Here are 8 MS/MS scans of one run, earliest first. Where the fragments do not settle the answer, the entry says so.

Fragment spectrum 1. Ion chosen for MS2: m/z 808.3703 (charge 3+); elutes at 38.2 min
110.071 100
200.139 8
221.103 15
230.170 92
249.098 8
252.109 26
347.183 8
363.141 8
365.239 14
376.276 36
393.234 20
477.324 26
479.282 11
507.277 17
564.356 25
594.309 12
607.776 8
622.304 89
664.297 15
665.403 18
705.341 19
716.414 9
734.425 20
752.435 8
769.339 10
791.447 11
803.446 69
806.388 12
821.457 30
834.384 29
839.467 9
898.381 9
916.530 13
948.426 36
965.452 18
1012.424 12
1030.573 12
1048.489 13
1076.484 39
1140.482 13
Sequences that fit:
1. (+229.16)-YNDM(+15.99)ENQHNLS(+79.97)STSTK(+229.16) (confidence 0.80)
2. (+229.16)-YNDM(+15.99)ENQHNLSS(+79.97)TSTK(+229.16) (confidence 0.20)
Marked peaks for the leading candidate: 110.071: imm H, 230.170: cleaved tag, 622.304: b3, 1076.484: b7-CH4SO, 948.426: b6-CH4SO, 376.276: y1, 821.457: y6-H3PO4, 834.384: b5-CH4SO, 252.109: internal HN, 477.324: y2, 564.356: y3, 734.425: y5-H2O, 393.234: b1, 705.341: b4-CH4SO, 665.403: y4, 507.277: b2, 365.239: a1, 1140.482: b7, 1012.424: b6, 594.309: a3, 479.282: a2, 769.339: b4, 898.381: b5, 752.435: y5

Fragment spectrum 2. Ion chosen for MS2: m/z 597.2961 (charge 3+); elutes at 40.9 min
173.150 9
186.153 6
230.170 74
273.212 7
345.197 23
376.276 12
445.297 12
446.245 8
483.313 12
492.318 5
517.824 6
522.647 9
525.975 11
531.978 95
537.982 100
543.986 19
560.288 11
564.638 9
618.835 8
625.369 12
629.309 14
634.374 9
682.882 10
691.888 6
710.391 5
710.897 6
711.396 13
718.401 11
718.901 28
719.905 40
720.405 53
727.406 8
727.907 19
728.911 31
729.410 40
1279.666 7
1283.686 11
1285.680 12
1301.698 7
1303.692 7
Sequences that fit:
1. (+229.16)-DTNS(+79.97)YK(+229.16)S(+79.97)K(+229.16) (confidence 0.90)
Marked peaks: 230.170: cleaved tag, 345.197: b1, 629.309: b4-H3PO4, 445.297: y2-H3PO4, 483.313: y4-H3PO4²⁺, 376.276: y1, 560.288: b3, 564.638: p-H3PO4³⁺, 446.245: b2

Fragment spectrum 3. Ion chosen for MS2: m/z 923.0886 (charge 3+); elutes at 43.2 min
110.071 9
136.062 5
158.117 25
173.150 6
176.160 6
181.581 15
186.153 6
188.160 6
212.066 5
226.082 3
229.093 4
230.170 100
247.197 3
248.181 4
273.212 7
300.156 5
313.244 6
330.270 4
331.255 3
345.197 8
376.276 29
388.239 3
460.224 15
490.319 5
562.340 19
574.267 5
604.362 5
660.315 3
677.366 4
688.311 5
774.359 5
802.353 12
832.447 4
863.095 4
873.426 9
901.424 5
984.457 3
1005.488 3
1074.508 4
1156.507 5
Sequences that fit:
1. (+229.16)-DDNNNVM(+15.99)GDK(+229.16)SS(+79.97)C(+57.02)VDGEK(+229.16) (confidence 0.75)
2. (+229.16)-DDNNNVM(+15.99)GDK(+229.16)S(+79.97)SC(+57.02)VDGEK(+229.16) (confidence 0.25)
Marked peaks for the leading candidate: 230.170: cleaved tag, 376.276: y1, 562.340: y3, 460.224: b2, 802.353: b5, 873.426: a6, 345.197: b1, 901.424: b6, 774.359: a5, 574.267: b3, 1156.507: b9-CH4SO, 688.311: b4, 677.366: y4, 984.457: b7-CH4SO, 660.315: a4, 1005.488: y7-H3PO4

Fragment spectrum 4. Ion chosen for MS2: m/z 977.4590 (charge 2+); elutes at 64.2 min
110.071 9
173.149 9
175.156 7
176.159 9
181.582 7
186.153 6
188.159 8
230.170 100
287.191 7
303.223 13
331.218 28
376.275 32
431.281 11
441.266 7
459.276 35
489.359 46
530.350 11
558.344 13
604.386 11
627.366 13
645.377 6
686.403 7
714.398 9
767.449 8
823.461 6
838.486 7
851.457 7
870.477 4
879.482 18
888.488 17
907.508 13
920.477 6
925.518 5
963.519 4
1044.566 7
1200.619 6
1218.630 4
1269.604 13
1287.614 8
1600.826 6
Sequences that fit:
1. (+229.16)-TQVSS(+79.97)HS(+79.97)AYDLK(+229.16) (confidence 0.90)
2. (+229.16)-TQVS(+79.97)SHS(+79.97)AYDLK(+229.16) (confidence 0.10)
Marked peaks for the leading candidate: 230.170: cleaved tag, 489.359: y2, 459.276: b2, 376.275: y1, 331.218: b1, 627.366: b4-H2O, 558.344: b3, 303.223: a1, 907.508: y6-H3PO4, 530.350: a3, 604.386: y3, 431.281: a2, 714.398: b5-H3PO4, 110.071: imm H, 767.449: y4, 441.266: b2-H2O, 838.486: y5, 1044.566: y7-H3PO4, 851.457: b6-H3PO4, 645.377: b4

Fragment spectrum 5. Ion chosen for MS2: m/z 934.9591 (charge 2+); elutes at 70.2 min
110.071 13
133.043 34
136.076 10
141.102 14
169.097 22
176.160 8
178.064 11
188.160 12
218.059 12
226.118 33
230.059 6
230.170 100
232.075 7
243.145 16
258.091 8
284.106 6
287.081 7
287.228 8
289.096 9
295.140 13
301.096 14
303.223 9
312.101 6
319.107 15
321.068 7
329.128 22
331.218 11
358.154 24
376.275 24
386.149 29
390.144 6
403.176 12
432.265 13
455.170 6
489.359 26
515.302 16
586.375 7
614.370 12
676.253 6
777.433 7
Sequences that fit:
1. (+229.16)-TTM(+15.99)VY(+79.97)NETDLK(+229.16) (confidence 0.50)
2. (+229.16)-TTM(+15.99)VYNET(+79.97)DLK(+229.16) (confidence 0.35)
Marked peaks for the leading candidate: 230.170: cleaved tag, 489.359: y2, 376.275: y1, 515.302: b3-CH4SO, 432.265: b2, 614.370: b4-CH4SO, 331.218: b1, 136.076: imm Y, 303.223: a1, 586.375: y3-H2O

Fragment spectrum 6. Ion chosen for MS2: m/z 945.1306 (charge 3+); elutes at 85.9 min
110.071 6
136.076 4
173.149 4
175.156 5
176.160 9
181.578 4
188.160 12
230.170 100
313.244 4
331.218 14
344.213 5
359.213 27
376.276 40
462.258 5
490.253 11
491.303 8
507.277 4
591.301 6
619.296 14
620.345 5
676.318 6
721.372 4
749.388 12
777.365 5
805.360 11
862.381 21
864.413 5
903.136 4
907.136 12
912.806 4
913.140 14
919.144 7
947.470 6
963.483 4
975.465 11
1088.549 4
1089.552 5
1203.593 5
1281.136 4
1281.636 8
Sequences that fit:
1. (+229.16)-EMEGEGILNGS(+79.97)SK(+229.16)VDEEDK(+229.16) (confidence 0.50)
2. (+229.16)-EMEGEGILNGSS(+79.97)K(+229.16)VDEEDK(+229.16) (confidence 0.45)
Marked peaks for the leading candidate: 230.170: cleaved tag, 376.276: y1, 359.213: b1, 862.381: b6, 331.218: a1, 619.296: b3, 749.388: y4, 805.360: b5, 490.253: b2, 975.465: b7, 491.303: y2, 947.470: a7, 676.318: b4, 591.301: a3, 1089.552: b8 M+1, 462.258: a2, 777.365: a5, 864.413: y5, 620.345: y3, 963.483: y6, 1088.549: b8

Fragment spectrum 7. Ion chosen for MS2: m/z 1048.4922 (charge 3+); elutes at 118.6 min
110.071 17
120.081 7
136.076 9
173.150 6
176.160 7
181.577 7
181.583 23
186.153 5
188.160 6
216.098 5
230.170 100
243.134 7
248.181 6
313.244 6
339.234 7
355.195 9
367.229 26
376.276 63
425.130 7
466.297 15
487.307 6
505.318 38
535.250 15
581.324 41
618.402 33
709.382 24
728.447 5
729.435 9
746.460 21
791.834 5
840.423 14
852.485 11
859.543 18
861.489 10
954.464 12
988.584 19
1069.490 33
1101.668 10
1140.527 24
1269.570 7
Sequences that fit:
1. (+229.16)-HVDQMNDAES(+79.97)EDNTFLELQLEK(+229.16) (confidence 0.95)
Marked peaks: 230.170: cleaved tag, 376.276: y1, 581.324: b3, 505.318: y2, 618.402: y3, 1069.490: b7, 367.229: b1, 709.382: b4, 1140.527: b8, 746.460: y4, 988.584: y6, 859.543: y5, 110.071: imm H, 535.250: b7²⁺, 466.297: b2, 840.423: b5, 954.464: b6, 1101.668: y7, 355.195: b4²⁺, 729.435: y4-NH3, 120.081: imm F, 339.234: a1, 1269.570: b9, 243.134: internal LE, 487.307: y2-H2O, 791.834: b12-H3PO4²⁺, 728.447: y4-H2O, 216.098: internal NT

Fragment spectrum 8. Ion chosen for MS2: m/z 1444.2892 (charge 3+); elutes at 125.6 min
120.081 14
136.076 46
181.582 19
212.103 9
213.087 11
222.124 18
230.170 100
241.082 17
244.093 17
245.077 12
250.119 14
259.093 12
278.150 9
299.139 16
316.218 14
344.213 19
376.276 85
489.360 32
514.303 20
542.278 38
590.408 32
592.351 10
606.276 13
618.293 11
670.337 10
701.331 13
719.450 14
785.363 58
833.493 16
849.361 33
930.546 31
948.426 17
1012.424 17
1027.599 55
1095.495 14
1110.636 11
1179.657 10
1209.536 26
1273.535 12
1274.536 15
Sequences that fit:
1. (+229.16)-NM(+15.99)DQDYFNIQDDEVEEENYYYC(+57.02)T(+79.97)PPNETIK(+229.16) (confidence 0.85)
Marked peaks: 230.170: cleaved tag, 376.276: y1, 785.363: b5-CH4SO, 1027.599: y7, 136.076: imm Y, 542.278: b3-CH4SO, 849.361: b5, 489.360: y2, 590.408: y3, 930.546: y6, 1209.536: b8-CH4SO, 514.303: y7²⁺, 344.213: b1, 948.426: b6-CH4SO, 241.082: internal EE-H2O, 1012.424: b6, 244.093: internal DQ, 833.493: y5, 1274.536: b8 M+1, 719.450: y4, 120.081: imm F, 316.218: a1, 1095.495: b7-CH4SO, 606.276: b3, 245.077: internal DE, 1273.535: b8, 259.093: internal EE, 1110.636: y8-H3PO4, 670.337: b4-CH4SO, 212.103: internal PN

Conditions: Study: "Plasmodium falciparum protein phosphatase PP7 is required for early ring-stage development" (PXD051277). This one is from Plasmodium falciparum 3D7. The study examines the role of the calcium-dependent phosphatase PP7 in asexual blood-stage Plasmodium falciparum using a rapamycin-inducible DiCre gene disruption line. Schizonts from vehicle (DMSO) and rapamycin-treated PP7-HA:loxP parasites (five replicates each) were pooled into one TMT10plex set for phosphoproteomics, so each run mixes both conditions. Sample conditions: strain: 3D7 DiCre PP7-HA:loxP; material: schizonts (saponin-lysed parasite pellet); medium: RPMI 1640 with Albumax II in human erythrocytes; extract: SMOAC phosphopeptide enrichment, basic reversed-phase fractionation; tmt channels: vehicle (DMSO) vs rapamycin-induced PP7 disruption, 5 each; fraction: fraction 4. Digested with trypsin. Spectra from Orbitrap Eclipse, fragmentation method HCD.